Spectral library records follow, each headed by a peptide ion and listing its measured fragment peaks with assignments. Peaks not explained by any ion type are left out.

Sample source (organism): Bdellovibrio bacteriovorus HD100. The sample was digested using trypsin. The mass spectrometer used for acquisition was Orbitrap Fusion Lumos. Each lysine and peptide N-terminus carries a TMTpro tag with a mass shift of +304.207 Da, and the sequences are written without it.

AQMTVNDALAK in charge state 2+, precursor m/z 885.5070
305.213, 47 (intact tag) / 348.255, 22 (a1) / 376.250, 82 (b1) / 451.318, 95 (y1) / 476.313, 19 (a2) / 504.308, 73 (b2) / 522.354, 93 (y2) / 607.355, 13 (a3)
635.350, 59 (b3) / 635.438, 31 (y3) / 706.475, 94 (y4) / 718.384, 17 (b4-H2O) / 736.397, 63 (b4) / 817.452, 27 (b5-H2O) / 821.504, 28 (y5) / 835.466, 47 (b5)
876.500, 29 (precursor-H2O^2+) / 876.995, 43 (precursor-NH3^2+) / 935.541, 83 (y6) / 949.506, 24 (b6) / 1034.616, 25 (y7) / 1064.531, 100 (b7) / 1248.649, 57 (b9) / 1266.701, 20 (y9)
1319.693, 37 (b10)
ID confidence: firm, 99%

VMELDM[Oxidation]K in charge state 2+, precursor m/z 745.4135
305.214, 15 (intact tag) / 376.287, 9 (a1) / 404.282, 23 (b1) / 451.319, 20 (y1) / 534.356, 25 (y2-CH4SO) / 535.323, 11 (b2) / 598.358, 5 (y2) / 664.366, 14 (b3)
713.416, 100 (precursor-CH4SO^2+) / 777.450, 11 (b4) / 892.473, 34 (b5) / 1022.554, 10 (y6-CH4SO)
ID confidence: firm, 99%

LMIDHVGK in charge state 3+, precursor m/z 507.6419
110.071, 57 (Imm-H) / 209.139, 3 (int. HV-CO) / 225.097, 5 (int. DH-CO) / 237.134, 3 (int. HV) / 253.093, 5 (int. DH) / 305.214, 9 (intact tag) / 372.738, 7 (y4^2+) / 390.304, 3 (a1)
418.298, 23 (b1) / 448.753, 3 (b5-H2O^2+) / 451.319, 15 (y1) / 457.757, 30 (b5^2+) / 549.338, 32 (b2) / 607.409, 29 (y3) / 662.422, 13 (b3) / 744.467, 5 (y4)
777.449, 100 (b4) / 859.488, 4 (y5) / 914.507, 5 (b5)
ID confidence: firm, 99%

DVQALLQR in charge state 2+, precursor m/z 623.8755
175.118, 38 (y1) / 286.150, 11 (y2-NH3) / 303.177, 6 (y2) / 399.234, 7 (y3-NH3) / 416.261, 6 (y3) / 420.241, 25 (b1) / 519.310, 11 (b2) / 529.345, 6 (y4)
600.383, 7 (y5) / 647.368, 20 (b3) / 718.405, 47 (b4) / 728.440, 7 (y6) / 827.507, 100 (y7) / 831.488, 40 (b5) / 944.570, 12 (b6)
ID confidence: firm, 99%

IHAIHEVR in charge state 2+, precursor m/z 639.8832
267.108, 15 (int. HE) / 274.187, 91 (y2) / 305.214, 23 (intact tag) / 322.187, 10 (int. HAI) / 390.304, 35 (a1) / 403.229, 12 (y3) / 418.299, 59 (b1) / 438.772, 24 (b5^2+)
503.293, 58 (b6^2+) / 523.261, 20 (y4-NH3) / 540.289, 21 (y4) / 552.828, 19 (b7^2+) / 555.358, 35 (b2) / 598.398, 9 (a3) / 626.395, 56 (b3) / 631.369, 42 (precursor-NH3^2+)
653.372, 20 (y5) / 724.408, 35 (y6) / 739.478, 57 (b4) / 844.439, 24 (y7-NH3) / 848.544, 9 (a5) / 861.467, 100 (y7) / 876.536, 19 (b5) / 1005.579, 34 (b6)
ID confidence: firm, 99%